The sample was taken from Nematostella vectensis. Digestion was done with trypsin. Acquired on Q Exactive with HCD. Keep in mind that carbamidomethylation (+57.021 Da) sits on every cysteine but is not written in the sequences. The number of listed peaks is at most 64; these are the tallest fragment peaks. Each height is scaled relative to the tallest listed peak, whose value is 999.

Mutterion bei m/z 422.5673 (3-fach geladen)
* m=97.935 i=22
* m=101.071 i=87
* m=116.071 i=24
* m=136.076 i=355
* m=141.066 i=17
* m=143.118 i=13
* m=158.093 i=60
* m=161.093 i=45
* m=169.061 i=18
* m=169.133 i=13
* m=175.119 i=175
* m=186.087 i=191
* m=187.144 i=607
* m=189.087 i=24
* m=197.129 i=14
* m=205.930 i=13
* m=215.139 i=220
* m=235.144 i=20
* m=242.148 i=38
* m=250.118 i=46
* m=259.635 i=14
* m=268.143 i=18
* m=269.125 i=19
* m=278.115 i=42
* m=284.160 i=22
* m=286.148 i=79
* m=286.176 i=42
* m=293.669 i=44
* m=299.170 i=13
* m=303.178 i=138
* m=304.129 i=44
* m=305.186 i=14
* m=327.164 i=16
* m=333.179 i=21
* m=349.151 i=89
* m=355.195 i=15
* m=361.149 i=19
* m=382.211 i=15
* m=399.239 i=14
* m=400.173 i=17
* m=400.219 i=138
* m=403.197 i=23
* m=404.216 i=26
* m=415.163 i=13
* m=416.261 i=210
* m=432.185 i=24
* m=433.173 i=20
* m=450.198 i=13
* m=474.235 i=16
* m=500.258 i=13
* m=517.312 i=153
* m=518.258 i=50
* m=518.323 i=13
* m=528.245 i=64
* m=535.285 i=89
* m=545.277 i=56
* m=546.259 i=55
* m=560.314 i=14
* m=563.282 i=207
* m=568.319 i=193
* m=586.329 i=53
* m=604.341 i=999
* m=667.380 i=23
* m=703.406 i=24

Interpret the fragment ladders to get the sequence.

The 3+ precursor at m/z 422.5673 corresponds to a neutral mass of 1264.680 Da.

Beginning at water plus a proton (19.018), read the y ions from the C-terminus:
y1 175.119: +156.101 = R
y2 303.178: +128.059 = Q
y3 416.261: +113.083 = L/I
y4 517.312: +101.051 = T
y5 604.341: +87.029 = S
y6 703.406: +99.065 = V
Between the last y ion and the whole peptide (MH+): 562.28 = a gap (residues unknown)

b ladder from the N-terminus, baseline proton = 1.007:
b2 215.139: +214.132 = possibly L/I + T (order not shown)
b3 286.176: +71.037 = A
b4 400.219: +114.043 = N
b5 563.282: +163.063 = Y

That gives [gap 214.132]ANYVSTLQR; these steps do not settle the rest. L = Leu or Ile.

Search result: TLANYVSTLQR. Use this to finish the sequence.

TL weighs 214.132, for the gap of 214.132.
The whole peptide comes to 1264.678 Da, against 1264.680 measured.

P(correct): 0.99
Explained peaks:
mz,ion
175.119,y1
303.178,y2
416.261,y3
517.312,y4
604.341,y5
703.406,y6
215.139,b2
286.176,b3
400.219,b4
563.282,b5
158.093,y1-NH3
286.148,y2-NH3
399.239,y3-NH3
586.329,y5-H2O
293.669,y5-H2O^2
197.129,b2-H2O
382.211,b4-H2O
545.277,b5-H2O
546.259,b5-NH3
187.144,a2
535.285,a5
161.093,internal ST-CO
186.087,internal AN
189.087,internal ST
242.148,internal LQ
250.118,internal NY-CO
278.115,internal NY
299.170,internal LAN
349.151,internal ANY
101.071,immonium Q
136.076,immonium Y